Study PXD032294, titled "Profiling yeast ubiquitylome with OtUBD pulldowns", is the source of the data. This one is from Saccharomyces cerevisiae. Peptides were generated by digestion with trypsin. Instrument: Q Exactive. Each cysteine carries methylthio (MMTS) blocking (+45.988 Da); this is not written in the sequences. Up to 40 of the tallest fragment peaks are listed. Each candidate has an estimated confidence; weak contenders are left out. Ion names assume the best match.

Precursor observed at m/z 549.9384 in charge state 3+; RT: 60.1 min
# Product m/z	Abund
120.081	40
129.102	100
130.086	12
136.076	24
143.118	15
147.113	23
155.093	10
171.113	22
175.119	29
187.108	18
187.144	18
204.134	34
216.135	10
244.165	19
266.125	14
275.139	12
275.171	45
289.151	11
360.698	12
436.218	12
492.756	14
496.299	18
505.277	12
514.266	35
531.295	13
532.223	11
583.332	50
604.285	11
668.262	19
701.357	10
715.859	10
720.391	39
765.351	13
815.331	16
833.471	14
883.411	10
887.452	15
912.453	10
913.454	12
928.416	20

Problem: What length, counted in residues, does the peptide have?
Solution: Number of residues: 14.

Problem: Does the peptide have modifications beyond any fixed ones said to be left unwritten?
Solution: Nope.

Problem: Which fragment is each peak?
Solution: 175.119: y1; 496.299: y4; 583.332: y5; 720.391: y6; 360.698: y6(2+); 833.471: y7; 266.125: b2; 668.262: b6; 815.331: b7; 928.416: b8; 120.081: imm. F

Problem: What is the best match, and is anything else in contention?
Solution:
* HQDTDAFLHSHLAR, probability 99%

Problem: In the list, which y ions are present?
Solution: y1, y4, y5, y6 and y7.

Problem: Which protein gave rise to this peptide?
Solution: Dolichyl-phosphate-mannose--protein mannosyltransferase 4 (PMT4, P46971), residues 344 to 357.

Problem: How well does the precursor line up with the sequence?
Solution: The error is +1.2 ppm, given a calculated m/z of 549.9377.